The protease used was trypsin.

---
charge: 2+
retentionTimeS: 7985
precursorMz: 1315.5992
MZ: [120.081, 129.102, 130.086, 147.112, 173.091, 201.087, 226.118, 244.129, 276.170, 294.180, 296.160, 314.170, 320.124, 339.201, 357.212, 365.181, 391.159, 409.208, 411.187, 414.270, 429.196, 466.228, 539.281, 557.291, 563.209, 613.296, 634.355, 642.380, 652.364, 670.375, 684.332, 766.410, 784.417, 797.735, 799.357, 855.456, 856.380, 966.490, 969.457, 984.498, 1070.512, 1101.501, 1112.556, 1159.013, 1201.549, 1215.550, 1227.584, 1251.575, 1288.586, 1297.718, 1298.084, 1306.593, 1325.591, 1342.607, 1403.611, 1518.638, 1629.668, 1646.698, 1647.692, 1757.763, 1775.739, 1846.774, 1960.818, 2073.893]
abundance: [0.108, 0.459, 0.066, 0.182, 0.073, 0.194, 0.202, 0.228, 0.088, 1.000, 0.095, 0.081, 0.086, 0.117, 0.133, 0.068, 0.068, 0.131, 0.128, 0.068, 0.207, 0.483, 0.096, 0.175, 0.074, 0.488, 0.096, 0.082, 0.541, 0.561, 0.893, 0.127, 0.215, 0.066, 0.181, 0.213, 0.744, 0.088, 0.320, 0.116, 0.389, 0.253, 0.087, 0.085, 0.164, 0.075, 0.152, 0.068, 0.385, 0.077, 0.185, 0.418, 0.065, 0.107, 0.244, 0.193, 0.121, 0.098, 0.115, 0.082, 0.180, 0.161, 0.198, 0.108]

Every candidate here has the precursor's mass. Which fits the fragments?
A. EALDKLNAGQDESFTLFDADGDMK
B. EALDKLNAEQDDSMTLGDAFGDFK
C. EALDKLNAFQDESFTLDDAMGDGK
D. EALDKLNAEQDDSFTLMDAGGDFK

The answer is EALDKLNAEQDDSMTLGDAFGDFK, option B.

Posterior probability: 0.99
Peaks accounted for: 147.112 (y1); 294.180 (y2); 409.208 (y3); 466.228 (y4); 613.296 (y5); 684.332 (y6); 799.357 (y7); 856.380 (y8); 969.457 (y9); 1070.512 (y10); 1201.549 (y11); 1288.586 (y12); 1403.611 (y13); 1518.638 (y14); 1646.698 (y15); 1775.739 (y16); 1846.774 (y17); 1960.818 (y18); 2073.893 (y19); 1101.501 (y20^2+); 1159.013 (y21^2+); 1215.550 (y22^2+); 201.087 (b2); 314.170 (b3); 429.196 (b4); 557.291 (b5); 670.375 (b6); 784.417 (b7); 855.456 (b8); 984.498 (b9); 1112.556 (b10); 1227.584 (b11); 1342.607 (b12); 129.102 (y1-H2O); 130.086 (y1-NH3); 276.170 (y2-H2O); 1629.668 (y15-NH3); 296.160 (b3-H2O); 411.187 (b4-H2O); 539.281 (b5-H2O); 652.364 (b6-H2O); 766.410 (b7-H2O); 966.490 (b9-H2O); 1325.591 (b12-NH3); 173.091 (a2); 642.380 (a6); 1306.593 (parent-H2O^2+); 244.129 (internal DK); 320.124 (internal FGD); 357.212 (internal LDK); 391.159 (internal GDAF); 120.081 (immonium F); 1647.692 (y15 M+1)